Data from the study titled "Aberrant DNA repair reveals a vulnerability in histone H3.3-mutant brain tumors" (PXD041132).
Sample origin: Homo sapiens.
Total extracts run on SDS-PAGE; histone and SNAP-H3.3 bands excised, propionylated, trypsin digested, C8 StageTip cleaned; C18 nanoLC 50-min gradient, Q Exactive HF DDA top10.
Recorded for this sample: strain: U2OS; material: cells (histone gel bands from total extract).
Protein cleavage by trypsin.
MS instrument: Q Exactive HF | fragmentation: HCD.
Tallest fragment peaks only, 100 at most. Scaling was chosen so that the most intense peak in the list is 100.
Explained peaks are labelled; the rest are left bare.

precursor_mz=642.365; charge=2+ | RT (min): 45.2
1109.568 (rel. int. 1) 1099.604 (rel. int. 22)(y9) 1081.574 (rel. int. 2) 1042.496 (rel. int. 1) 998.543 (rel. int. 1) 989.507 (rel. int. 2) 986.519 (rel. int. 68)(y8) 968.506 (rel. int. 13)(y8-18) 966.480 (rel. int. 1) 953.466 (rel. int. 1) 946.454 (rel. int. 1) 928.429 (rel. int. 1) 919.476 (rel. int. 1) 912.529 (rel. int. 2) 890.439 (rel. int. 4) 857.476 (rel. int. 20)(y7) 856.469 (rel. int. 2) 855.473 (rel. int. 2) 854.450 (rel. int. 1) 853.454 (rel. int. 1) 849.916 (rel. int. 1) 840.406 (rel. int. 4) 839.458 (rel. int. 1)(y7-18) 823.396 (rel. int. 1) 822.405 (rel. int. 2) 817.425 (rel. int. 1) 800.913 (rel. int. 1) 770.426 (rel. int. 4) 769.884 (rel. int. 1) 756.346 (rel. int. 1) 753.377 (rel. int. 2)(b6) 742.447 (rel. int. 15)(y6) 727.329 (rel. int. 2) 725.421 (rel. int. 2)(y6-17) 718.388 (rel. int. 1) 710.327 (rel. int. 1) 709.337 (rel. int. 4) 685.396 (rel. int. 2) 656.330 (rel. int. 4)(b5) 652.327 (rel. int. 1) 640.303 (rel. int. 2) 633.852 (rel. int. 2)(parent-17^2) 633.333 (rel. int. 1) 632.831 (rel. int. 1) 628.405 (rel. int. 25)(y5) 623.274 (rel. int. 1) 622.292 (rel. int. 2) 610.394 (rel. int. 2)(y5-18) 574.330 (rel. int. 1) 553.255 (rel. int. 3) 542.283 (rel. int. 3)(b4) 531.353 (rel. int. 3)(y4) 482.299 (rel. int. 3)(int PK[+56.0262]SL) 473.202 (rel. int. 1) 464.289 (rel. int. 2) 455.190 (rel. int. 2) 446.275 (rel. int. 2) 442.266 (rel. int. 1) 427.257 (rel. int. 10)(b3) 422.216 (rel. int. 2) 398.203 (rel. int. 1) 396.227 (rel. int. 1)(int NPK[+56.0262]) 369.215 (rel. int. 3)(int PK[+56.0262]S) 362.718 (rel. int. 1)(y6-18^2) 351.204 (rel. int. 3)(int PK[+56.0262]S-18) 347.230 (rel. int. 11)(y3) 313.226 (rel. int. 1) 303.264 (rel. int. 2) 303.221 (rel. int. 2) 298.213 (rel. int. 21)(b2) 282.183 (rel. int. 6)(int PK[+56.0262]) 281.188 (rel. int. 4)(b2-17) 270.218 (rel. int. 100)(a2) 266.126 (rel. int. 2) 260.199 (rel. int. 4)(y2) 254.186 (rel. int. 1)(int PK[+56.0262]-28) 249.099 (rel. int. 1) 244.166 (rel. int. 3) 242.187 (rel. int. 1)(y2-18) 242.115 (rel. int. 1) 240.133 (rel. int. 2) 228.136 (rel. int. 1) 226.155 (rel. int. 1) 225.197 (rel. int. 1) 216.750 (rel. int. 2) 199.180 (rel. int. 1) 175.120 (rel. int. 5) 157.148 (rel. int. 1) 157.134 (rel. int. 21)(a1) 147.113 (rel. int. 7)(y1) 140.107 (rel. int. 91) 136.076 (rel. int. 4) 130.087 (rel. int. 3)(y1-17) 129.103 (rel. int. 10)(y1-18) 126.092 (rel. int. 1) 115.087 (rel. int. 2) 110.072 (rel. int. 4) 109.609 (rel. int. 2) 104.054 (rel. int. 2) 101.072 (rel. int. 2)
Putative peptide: K[+56.0262]LEDNPK[+56.0262]SLK - probable, 90%
Formula: C57H98N14O19
Matched intensity: 65%
Cleavages seen: 9 of 9
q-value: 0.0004
Precursor neutral mass: 1282.715 Da